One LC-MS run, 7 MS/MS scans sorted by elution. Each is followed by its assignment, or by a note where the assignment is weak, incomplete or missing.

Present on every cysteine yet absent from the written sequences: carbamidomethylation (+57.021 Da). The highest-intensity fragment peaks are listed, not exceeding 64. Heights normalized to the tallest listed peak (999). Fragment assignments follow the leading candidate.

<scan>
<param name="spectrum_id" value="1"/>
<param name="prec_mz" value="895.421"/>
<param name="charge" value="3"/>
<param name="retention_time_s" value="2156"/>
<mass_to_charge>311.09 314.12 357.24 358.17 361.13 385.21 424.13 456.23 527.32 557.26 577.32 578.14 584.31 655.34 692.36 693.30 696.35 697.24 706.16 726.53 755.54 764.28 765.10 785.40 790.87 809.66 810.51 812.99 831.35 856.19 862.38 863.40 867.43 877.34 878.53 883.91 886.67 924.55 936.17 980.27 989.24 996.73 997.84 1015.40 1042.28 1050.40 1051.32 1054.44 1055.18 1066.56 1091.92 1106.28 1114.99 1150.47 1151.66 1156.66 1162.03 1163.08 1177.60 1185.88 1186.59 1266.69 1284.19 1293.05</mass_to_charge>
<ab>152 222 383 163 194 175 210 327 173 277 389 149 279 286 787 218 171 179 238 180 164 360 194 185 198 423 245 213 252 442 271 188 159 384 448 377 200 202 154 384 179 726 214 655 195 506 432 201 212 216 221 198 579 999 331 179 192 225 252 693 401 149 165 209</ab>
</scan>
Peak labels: 361.13 (y3), 577.32 (y5), 692.36 (y6), 1066.56 (y10), 764.28 (y14^2+), 936.17 (y17^2+), 1015.40 (y19^2+), 1050.40 (y20^2+), 1114.99 (y21^2+), 1150.47 (y22^2+), 1185.88 (y23^2+), 790.87 (y23^3+), 1293.05 (y25^2+), 314.12 (b3), 385.21 (b4), 456.23 (b5), 584.31 (b6), 655.34 (b7), 726.53 (b8), 1156.66 (b12), 809.66 (b16^2+), 996.73 (b20^2+), 1162.03 (b23^2+), 755.54 (y14-H2O^2+), 812.99 (y15-H2O^2+), 696.35 (b14-H2O^2+), 785.40 (a9), 862.38 (y25^3+ or y16-H2O^2+), 578.14 (y5 M+1), 693.30 (y6 M+1)
First choice: VDVAAQAASEVDRPAHTTGN(+0.98)DTDKDV selected as M+1
Confidence: 0.25
Runners-up: something unlisted (0.75)
Measured neutral mass: 2683.241 Da (M+1 peak)

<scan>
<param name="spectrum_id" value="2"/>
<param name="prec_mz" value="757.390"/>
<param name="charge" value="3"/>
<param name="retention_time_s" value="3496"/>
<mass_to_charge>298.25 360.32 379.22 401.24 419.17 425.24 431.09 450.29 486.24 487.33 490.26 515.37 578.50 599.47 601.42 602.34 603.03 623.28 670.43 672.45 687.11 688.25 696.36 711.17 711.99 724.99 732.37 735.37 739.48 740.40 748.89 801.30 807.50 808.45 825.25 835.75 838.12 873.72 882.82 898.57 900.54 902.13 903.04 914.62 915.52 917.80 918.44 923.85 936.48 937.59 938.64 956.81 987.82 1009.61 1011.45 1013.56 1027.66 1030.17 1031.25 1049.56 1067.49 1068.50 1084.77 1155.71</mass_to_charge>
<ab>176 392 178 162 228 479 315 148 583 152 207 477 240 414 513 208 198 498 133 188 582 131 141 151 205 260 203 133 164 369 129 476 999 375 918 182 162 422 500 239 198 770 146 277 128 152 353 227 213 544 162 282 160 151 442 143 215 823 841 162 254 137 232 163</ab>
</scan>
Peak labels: 425.24 (y3), 807.50 (y7), 936.48 (y8), 1067.49 (y9), 603.03 (y10^2+), 838.12 (y14^2+), 873.72 (y15^2+), 902.13 (y16^2+), 937.59 (y17^2+), 298.25 (b3), 732.37 (b14^2+), 923.85 (b18^2+), 1049.56 (y9-H2O), 379.22 (b4-H2O), 450.29 (b5-H2O), 914.62 (b18-H2O^2+), 808.45 (y7 M+1), 1068.50 (y9 M+1)
First choice: PLSVAGAFHSVHMEPAVDHLR
Confidence: 0.99
Measured neutral mass: 2269.148 Da; Peptide ends: one end was not made by the enzyme

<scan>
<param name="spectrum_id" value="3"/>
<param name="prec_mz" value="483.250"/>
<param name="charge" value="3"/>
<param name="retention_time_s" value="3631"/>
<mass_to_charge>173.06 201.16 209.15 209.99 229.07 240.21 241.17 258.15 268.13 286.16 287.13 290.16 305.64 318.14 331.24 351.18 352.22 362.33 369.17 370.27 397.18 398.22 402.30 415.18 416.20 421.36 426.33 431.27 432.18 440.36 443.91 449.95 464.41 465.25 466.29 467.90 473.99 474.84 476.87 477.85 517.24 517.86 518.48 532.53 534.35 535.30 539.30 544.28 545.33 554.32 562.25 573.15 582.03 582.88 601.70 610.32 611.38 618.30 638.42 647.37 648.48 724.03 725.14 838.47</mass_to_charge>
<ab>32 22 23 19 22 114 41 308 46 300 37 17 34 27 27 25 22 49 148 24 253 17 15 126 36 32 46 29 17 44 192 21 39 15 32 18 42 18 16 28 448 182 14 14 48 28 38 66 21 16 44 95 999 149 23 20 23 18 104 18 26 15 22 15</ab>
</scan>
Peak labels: 331.24 (y3), 539.30 (y5), 305.64 (y6^2+), 362.33 (y7^2+), 443.91 (y8^2+), 517.24 (y9^2+), 582.03 (y10^2+), 638.42 (y11^2+), 173.06 (b2), 286.16 (b3), 415.18 (b4), 562.25 (b5), 268.13 (b3-H2O), 397.18 (b4-H2O), 544.28 (b5-H2O), 258.15 (a3), 573.15 (y10-H2O^2+ or y10-NH3^2+), 398.22 (b4-H2O M+1), 416.20 (b4 M+1), 545.33 (b5-H2O M+1)
First choice: GN(+0.98)LEFYLAHAGVR
Confidence: 0.98
Protein: Aminotransferase (H641_09320, U1GA28); Protein positions: 270-282; Measured neutral mass: 1446.728 Da

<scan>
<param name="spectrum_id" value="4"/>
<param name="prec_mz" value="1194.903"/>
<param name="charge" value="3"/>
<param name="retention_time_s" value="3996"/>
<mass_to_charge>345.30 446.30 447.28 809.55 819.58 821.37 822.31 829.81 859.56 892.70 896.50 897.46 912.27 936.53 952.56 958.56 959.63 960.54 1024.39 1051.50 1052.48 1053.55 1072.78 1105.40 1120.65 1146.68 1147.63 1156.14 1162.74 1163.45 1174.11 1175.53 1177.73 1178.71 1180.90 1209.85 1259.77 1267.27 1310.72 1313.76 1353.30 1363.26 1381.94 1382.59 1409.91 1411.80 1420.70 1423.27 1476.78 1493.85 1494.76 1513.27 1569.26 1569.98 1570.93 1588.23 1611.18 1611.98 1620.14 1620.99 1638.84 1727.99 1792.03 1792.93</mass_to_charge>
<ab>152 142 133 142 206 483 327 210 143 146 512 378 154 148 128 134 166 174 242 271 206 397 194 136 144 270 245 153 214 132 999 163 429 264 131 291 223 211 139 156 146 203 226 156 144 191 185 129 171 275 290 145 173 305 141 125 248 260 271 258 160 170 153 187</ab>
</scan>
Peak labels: 345.30 (y3), 446.30 (y4), 859.56 (y7), 958.56 (y8), 1409.91 (y12), 892.70 (y16^2+), 959.63 (y26^3+), 821.37 (b7), 952.56 (b8), 1051.50 (b9), 1310.72 (b12), 1053.55 (y9-H2O), 1120.65 (b10-H2O), 1353.30 (b25-H2O^2+), 822.31 (b7 M+1), 1052.48 (b9 M+1)
First choice: AGREYEDMVSATCQLSGGLM(+15.99)SNHLVNWLTPTK selected as M+1
Confidence: 0.30
Runners-up: AGREYEDMVSATCQLSGGLM(+15.99)SN(+0.98)HLVNWLTPTK (0.20); AGREYEDMVSATCQLSGGLM(+15.99)SNHLVN(+0.98)WLTPTK (0.15); AGREYEDMVSATCQ(+0.98)LSGGLM(+15.99)SNHLVNWLTPTK (0.05); something unlisted (0.30)
Measured neutral mass: 3581.687 Da (M+1 peak)

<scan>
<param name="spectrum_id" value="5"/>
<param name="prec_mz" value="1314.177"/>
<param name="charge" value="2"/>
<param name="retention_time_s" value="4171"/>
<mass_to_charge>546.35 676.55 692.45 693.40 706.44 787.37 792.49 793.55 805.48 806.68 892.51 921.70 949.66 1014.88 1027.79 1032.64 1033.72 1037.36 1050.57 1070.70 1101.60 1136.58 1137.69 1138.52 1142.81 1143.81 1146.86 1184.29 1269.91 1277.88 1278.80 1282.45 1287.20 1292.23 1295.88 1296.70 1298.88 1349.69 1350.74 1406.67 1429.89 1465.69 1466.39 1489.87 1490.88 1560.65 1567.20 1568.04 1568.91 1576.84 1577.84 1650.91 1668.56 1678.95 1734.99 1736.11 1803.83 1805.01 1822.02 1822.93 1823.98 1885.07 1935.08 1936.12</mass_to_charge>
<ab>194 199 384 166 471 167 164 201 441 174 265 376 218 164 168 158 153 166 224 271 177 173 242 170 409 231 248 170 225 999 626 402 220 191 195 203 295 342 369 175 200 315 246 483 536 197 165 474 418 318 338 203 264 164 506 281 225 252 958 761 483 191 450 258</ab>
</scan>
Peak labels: 546.35 (y4), 792.49 (y6), 921.70 (y7), 1277.88 (y11), 1489.87 (y13), 1576.84 (y14), 1734.99 (y16), 1822.02 (y17), 1935.08 (y18), 692.45 (b7), 805.48 (b8), 892.51 (b9), 949.66 (b10), 1050.57 (b11), 1137.69 (b12), 1349.69 (b14), 1406.67 (b15), 1027.79 (y19-H2O^2+), 1032.64 (b11-H2O), 693.40 (b7 M+1), 1138.52 (b12 M+1), 1278.80 (y11 M+1), 1490.88 (y13 M+1), 1577.84 (y14 M+1), 1736.11 (y16 M+1), 1822.93 (y17 M+1), 1936.12 (y18 M+1)
First choice: LEAAGLHISGTSPDGSLVEFVELER selected as M+1
Confidence: 0.90
Protein: CTP synthase (pyrG, U1GHT5); Protein positions: 473-497; Measured neutral mass: 2626.339 Da (M+1 peak)

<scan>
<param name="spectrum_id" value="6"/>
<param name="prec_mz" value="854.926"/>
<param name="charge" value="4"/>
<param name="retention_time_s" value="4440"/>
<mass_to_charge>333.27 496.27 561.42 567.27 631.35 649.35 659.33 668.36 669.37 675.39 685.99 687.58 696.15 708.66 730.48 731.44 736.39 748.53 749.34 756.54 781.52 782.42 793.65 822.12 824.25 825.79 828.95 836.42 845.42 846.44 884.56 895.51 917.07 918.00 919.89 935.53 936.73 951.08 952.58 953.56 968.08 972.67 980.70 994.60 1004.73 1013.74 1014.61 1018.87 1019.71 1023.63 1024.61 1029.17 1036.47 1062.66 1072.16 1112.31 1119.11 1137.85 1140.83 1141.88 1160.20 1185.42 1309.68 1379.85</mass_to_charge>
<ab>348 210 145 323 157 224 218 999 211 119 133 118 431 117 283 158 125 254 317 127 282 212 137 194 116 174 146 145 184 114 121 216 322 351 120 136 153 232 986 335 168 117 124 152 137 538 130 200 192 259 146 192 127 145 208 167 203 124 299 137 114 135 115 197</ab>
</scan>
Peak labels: 333.27 (y2), 496.27 (y3), 567.27 (y4), 668.36 (y5), 781.52 (y6), 895.51 (y7), 952.58 (y8), 1023.63 (y9), 696.15 (y13^2+), 1112.31 (y21^2+), 1140.83 (y22^2+), 649.35 (b6), 748.53 (b7), 1013.74 (b19^2+), 935.53 (y8-NH3), 631.35 (b6-H2O), 730.48 (b7-H2O), 1004.73 (b19-H2O^2+), 669.37 (y5 M+1), 731.44 (b7-H2O M+1), 953.56 (y8 M+1), 1024.61 (y9 M+1)
First choice: TASFEIVDCLGDAPDIHALPVGNAGNITAYWK selected as M+1
Confidence: 0.85
Runners-up: something unlisted (0.15)
Measured neutral mass: 3415.675 Da (M+1 peak)

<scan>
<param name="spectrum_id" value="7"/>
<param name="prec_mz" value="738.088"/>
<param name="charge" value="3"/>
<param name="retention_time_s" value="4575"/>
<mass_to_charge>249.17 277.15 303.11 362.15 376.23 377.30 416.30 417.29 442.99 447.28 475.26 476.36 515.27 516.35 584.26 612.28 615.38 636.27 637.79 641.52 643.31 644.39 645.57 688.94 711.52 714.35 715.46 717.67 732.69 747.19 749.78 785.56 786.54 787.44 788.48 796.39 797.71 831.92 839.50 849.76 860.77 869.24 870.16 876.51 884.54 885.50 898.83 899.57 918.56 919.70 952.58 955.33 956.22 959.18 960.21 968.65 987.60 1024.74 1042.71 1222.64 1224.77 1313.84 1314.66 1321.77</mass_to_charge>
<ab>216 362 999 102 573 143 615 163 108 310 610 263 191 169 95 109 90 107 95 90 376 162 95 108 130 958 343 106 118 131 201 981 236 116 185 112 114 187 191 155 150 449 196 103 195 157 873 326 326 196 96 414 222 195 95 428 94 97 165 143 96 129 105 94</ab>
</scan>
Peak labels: 303.11 (y2), 416.30 (y3), 515.27 (y4), 644.39 (y5), 715.46 (y6), 899.57 (y8), 785.56 (y14^2+), 869.24 (y16^2+), 968.65 (y18^2+), 277.15 (b2), 376.23 (b3), 475.26 (b4), 643.31 (b6), 884.54 (b8), 1313.84 (b12), 714.35 (b13^2+), 749.78 (b14^2+), 849.76 (b16^2+), 898.83 (b17^2+), 955.33 (b18^2+), 249.17 (a2), 447.28 (a4), 615.38 (a6), 377.30 (b3 M+1), 417.29 (y3 M+1), 476.36 (b4 M+1), 1314.66 (b12 M+1)
First choice: YLVVPAQLTAEQIAAQ(+0.98)VLQR
Confidence: 0.75
Runners-up: YLVVPAQLTAEQIAAQVLQR selected as M+1 (0.10); something unlisted (0.15)
Protein: Thymidylate kinase (tmk, U1EYS6); Protein positions: 208-227; Measured neutral mass: 2211.242 Da

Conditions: Material from Cutibacterium granulosum DSM 20700 was analysed. Cleavage enzyme: trypsin. Mass spectrometer: Orbitrap Fusion Lumos. Fragmentation method: CID. Fragment tolerance: 0.5 m/z.